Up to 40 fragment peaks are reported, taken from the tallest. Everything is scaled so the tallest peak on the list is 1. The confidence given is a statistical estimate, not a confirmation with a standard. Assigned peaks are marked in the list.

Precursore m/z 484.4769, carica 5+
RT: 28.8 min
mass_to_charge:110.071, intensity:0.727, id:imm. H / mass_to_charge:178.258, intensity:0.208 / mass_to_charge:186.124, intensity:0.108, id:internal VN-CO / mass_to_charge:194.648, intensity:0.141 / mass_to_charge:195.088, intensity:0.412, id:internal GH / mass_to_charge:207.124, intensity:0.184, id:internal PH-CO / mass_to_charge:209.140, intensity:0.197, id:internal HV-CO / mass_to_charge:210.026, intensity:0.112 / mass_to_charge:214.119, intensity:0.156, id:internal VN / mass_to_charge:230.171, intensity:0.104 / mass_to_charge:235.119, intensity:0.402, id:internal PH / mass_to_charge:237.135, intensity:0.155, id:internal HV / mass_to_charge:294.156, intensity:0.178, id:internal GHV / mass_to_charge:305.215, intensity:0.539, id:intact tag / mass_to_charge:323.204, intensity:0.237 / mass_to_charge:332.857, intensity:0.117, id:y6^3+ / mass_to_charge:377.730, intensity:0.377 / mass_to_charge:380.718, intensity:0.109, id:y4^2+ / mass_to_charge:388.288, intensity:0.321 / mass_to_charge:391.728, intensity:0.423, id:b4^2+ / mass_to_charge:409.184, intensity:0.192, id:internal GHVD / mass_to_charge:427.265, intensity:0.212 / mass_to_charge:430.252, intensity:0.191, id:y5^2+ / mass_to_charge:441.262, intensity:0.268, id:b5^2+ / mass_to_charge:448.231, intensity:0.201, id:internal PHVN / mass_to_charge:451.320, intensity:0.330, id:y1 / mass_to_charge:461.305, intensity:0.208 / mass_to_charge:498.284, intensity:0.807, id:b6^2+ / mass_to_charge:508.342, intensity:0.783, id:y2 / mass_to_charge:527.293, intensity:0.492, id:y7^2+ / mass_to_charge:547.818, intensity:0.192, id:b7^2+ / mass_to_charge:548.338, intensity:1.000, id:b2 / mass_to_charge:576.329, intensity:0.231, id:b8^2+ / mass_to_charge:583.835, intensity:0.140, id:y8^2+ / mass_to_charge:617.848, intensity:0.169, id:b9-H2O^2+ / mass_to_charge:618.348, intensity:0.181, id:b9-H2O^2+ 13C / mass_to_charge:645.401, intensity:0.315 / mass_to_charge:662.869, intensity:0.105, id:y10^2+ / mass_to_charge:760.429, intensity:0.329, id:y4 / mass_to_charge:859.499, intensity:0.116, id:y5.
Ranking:
1. DK(+304.21)PHVNVGTIGHVDHGK(+304.21) - 99%
Modifications: a TMTpro tag on K2 and a TMTpro tag on K17
Molecular formula: C94[13C]14H174N28[15N]4O30
Precursor error: +2.3 ppm
Bond coverage: 13 of 16
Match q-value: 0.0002
From protein: Elongation factor Tu, mitochondrial (Tufm, Q8BFR5)
Observed mass: 2417.348 Da
Residues whose order the peaks leave open: D1-K2, P3-H4, D14-H15

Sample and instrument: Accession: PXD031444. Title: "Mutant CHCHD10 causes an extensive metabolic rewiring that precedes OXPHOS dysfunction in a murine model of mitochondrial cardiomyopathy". The origin of the sample is Mus musculus. Experimental condition: material: heart. Digest: trypsin. MS2 spectra: HCD, acquired on Orbitrap Fusion Lumos.